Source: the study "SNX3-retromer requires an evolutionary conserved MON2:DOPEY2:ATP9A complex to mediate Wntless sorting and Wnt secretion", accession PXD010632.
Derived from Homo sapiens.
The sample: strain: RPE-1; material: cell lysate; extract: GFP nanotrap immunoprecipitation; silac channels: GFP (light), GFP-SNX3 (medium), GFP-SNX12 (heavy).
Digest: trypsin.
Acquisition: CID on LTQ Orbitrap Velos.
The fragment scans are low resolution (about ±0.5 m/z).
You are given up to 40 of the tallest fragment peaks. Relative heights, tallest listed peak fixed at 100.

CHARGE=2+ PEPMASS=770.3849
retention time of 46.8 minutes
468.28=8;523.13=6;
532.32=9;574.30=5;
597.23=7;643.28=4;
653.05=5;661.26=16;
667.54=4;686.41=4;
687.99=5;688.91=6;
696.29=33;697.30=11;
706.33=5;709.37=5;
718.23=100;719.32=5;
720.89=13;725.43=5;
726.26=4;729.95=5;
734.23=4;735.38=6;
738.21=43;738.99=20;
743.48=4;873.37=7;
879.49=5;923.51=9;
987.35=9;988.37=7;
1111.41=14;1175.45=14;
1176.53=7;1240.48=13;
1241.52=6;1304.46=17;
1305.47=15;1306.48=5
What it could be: {"VK(+8)EGMNIVEAM(ox)ER(+10)": "99%"}
Share of listed intensity explained: 26%
Backbone bonds with an ion: 7 of 12
Source protein: Peptidyl-prolyl cis-trans isomerase A (PPIA, P62937)
Protein positions: 132-144
Residues whose order the peaks leave open: G4-M5, I7-V8, A10-R13
Interpreted peaks: y4 = 532.32, y5 = 661.26, y7 = 873.37, y8 = 987.35, y10 = 1175.45, y11 = 1304.46, y12²⁺ = 720.89, b8 = 879.49, y5-H2O = 643.28, y8 13C = 988.37, y10 13C = 1176.53, y11 13C = 1305.47